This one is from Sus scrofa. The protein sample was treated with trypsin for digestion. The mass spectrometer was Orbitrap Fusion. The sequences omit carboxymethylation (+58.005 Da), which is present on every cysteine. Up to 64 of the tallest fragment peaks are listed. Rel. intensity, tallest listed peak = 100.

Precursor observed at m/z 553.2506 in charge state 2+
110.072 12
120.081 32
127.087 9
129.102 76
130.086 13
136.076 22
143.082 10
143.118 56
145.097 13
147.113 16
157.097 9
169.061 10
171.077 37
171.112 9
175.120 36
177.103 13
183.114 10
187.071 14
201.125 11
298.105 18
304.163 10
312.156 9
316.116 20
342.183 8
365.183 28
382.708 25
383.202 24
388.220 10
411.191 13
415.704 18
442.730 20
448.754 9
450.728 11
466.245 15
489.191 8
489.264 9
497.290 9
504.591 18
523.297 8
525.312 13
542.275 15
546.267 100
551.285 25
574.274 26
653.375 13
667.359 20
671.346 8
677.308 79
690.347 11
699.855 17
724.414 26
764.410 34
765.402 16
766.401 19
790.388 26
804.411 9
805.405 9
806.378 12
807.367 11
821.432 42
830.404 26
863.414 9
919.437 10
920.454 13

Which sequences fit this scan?
EGELMGAQDR (near certain, 99%)

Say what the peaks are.
b2-H2O at 169.061, y1 at 175.120, b2 at 187.071, b3-H2O at 298.105, b3 at 316.116, b4-H2O at 411.191, y5 at 546.267, y6 at 677.308, y7 at 790.388, y8 at 919.437

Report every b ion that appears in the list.
b2 and b3.

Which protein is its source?
Lamin-B2 (A0A8D1BXB3), residues 145 to 154; number of other genes with the same peptide: 2.